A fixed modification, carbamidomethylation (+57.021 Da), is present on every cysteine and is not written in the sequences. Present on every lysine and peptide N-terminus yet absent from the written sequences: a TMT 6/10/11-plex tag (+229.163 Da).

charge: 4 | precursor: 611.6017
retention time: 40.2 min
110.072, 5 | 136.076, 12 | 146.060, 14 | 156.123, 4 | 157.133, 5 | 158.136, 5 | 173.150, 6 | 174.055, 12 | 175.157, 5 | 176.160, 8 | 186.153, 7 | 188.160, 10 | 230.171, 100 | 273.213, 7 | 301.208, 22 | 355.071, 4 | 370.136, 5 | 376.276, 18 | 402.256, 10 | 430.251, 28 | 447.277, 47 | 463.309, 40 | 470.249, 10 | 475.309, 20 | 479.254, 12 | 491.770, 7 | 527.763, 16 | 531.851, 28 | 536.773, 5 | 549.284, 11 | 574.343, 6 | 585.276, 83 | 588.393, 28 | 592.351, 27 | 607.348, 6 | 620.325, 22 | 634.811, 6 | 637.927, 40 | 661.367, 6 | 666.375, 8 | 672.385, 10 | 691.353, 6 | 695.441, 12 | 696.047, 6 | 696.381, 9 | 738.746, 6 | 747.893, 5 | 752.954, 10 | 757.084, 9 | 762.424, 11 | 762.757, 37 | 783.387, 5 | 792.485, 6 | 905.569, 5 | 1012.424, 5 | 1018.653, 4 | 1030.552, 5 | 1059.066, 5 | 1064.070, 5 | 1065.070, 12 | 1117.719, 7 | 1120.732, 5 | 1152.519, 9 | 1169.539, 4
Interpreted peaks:
376.276: y1
463.309: y2
592.351: y3
475.309: y4++
531.851: y5++
588.393: y6++
637.927: y7++
695.441: y8++
752.954: y9++
301.208: b1
430.251: b2
620.325: b3
783.387: b4
470.249: b5++
527.763: b6++
1169.539: b7
585.276: b7++
634.811: b8++
691.353: b9++
747.893: b10++
574.343: y3-H2O
1152.519: b7-NH3
273.213: a1
402.256: a2
607.348: p-NH3++++
136.076: immonium Y
230.171: whole tag
Assignment: AEW[Trp->Kynurenin]YRDDVLLKESK - 0.90
Mass error: +2.0 ppm
Bond coverage: 13 of 13
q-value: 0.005
From protein: Myomesin 2 (Myom2, Q14BI5)
Organism: Mus musculus

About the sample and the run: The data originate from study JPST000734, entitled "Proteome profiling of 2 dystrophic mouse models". The sample derives from Mus musculus. The sample: strain: C57BL/6 background; material: tibialis anterior muscle; health: mixed: healthy and Duchenne muscular dystrophy models; time: 80 weeks of age; multiplexed genotypes: wild type, mdx, mdx52 (3 mice each); fraction: IEF fraction 66. Peptides were produced with trypsin as the protease. Peptides were fragmented with HCD and the spectra were recorded on Q Exactive.